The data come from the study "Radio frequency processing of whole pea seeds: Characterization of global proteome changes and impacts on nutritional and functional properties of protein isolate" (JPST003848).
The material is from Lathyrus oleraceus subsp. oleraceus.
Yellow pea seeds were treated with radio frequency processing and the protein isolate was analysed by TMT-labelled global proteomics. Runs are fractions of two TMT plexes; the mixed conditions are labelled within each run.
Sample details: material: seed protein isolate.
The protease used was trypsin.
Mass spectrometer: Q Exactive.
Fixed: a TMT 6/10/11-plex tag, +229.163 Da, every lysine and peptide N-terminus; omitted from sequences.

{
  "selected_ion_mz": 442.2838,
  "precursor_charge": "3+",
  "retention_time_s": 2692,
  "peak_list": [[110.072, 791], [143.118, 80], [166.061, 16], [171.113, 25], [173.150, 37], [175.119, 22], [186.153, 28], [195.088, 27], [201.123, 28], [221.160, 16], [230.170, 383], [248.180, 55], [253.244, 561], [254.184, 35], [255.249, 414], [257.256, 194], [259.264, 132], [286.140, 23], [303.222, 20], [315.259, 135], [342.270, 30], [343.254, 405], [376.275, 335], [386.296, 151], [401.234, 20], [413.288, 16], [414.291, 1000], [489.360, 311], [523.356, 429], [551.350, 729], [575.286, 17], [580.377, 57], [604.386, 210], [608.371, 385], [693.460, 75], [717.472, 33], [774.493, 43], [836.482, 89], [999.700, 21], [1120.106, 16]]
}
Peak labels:
- 110.072: immonium H
- 143.118: internal GL-CO
- 171.113: internal GL
- 195.088: internal HG
- 230.170: tag ion
- 286.140: internal GLD
- 315.259: a1
- 343.254: b1
- 376.275: y1
- 386.296: a2
- 414.291: b2
- 489.360: y2
- 523.356: a3
- 551.350: b3
- 580.377: a4
- 604.386: y3
- 608.371: b4
- 717.472: y4
- 774.493: y5
- 836.482: b6
Suggested sequence: LAHGLDLK
Assignment confidence: 99%
Competing matches: none
Modified residues: only the fixed ones
Monoisotopic mass: 1323.8280 Da
Precursor mass error: +1.2 ppm
Protein: Signal recognition particle subunit SRP72 (KIW84_072006, A0A9D4VM97)
Taxon: Pisum sativum
Residues whose order the peaks leave open: none